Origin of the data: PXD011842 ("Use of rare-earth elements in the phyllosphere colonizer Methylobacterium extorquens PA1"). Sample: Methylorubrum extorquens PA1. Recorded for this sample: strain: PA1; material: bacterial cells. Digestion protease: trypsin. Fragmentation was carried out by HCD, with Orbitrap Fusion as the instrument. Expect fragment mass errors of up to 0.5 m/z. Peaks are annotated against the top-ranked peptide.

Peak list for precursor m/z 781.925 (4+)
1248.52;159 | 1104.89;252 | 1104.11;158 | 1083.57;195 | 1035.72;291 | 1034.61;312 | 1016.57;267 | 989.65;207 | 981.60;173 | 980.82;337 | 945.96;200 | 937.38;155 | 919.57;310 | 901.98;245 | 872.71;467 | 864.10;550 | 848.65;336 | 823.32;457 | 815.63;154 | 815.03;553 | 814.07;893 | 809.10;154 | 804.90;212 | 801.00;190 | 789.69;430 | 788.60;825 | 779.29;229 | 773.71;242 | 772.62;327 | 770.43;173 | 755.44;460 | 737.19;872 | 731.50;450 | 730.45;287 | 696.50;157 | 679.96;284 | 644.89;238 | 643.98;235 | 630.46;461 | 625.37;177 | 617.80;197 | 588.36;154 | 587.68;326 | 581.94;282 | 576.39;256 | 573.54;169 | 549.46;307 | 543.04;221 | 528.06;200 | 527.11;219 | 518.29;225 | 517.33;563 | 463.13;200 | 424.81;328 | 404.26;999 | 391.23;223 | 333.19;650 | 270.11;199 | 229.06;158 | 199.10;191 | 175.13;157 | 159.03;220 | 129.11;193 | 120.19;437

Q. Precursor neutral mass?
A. 3123.671 Da, the result of (m/z minus 1.00728) times 4.

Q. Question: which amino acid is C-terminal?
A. Residue: arginine (R).

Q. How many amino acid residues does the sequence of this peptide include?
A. 29 residues.

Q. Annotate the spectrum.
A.
y1+ +R 175.13
y3+ +GT 333.19
y4+ +A 404.26
y5+ +L 517.33
y6+ +L 630.46
y7+ +T 731.50
y8+ +G 788.60
y9+ +M 919.57
y10+ +D 1034.61
y12++ +SL 617.80
b7+ 848.65
b7++ 424.81
b10++ +PEV 587.68
b11++ +L 643.98
b13++ +AD 737.19
b14++ +A 772.62
b15++ +T 823.32
b16++ +V 872.71
b17++ +F 945.96
b18++ +S 989.65
b23++ 1248.52
y8-H2O+ 770.43
y10-H2O+ 1016.57
b15-H2O++ 814.07
b18-H2O++ 980.82
Imm-F 120.19
y5+ isotope 518.29
y8+ isotope 789.69

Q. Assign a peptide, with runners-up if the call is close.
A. KIIQHEVPEVLADATVFSLDMGTLLAGTR
Posterior probability: 0.99
Also possible: n/a

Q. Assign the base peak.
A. The ion y4+ accounts for m/z 404.26: the last 4 residues (AGTR), charge 1+.

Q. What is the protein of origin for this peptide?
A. ATP-dependent Clp protease ATP-binding subunit ClpA (clpA, A0A1S1P5W2), residues 244 to 272.

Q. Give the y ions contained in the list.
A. y1, y3, y4, y5, y6, y7, y8, y9, y10 and y12.

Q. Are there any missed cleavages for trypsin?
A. Cleavage did not occur after K1; the total is 1.